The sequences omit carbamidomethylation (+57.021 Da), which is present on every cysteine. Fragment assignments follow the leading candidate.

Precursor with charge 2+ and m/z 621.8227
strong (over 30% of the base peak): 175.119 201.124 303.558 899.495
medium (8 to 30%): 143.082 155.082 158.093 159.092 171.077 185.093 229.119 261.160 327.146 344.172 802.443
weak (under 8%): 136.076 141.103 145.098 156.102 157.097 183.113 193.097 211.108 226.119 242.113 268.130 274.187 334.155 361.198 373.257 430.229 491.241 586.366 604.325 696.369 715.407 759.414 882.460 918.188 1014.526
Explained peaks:
- 175.119: y1
- 274.187: y2
- 373.257: y3
- 586.366: y5
- 715.407: y6
- 802.443: y7
- 899.495: y8
- 1014.526: y9
- 229.119: b2
- 158.093: y1-NH3
- 882.460: y8-NH3
- 211.108: b2-H2O
- 201.124: a2
- 157.097: internal PS-CO
- 185.093: internal PS
Sequences that fit:
#1 DIDPSENVVVR - 0.99
Modifications: none | Chemical formula: C52H87N15O20 | Calculated mass: 1241.6252 Da | Error: +4.6 ppm | Share of listed intensity explained: 56% | Bond coverage: 8 of 10 | From protein: Phosphate regulating endopeptidase X-linked (PHEX, F6ZQA0) | Protein positions: 332-342 | Measured neutral mass: 1241.631 Da

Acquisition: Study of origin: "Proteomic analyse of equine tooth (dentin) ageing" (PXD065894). The biological material was derived from Equus caballus. Recorded for this sample: material: dentin. Proteolysis: trypsin. The mass spectrometer used for acquisition was Q Exactive HF.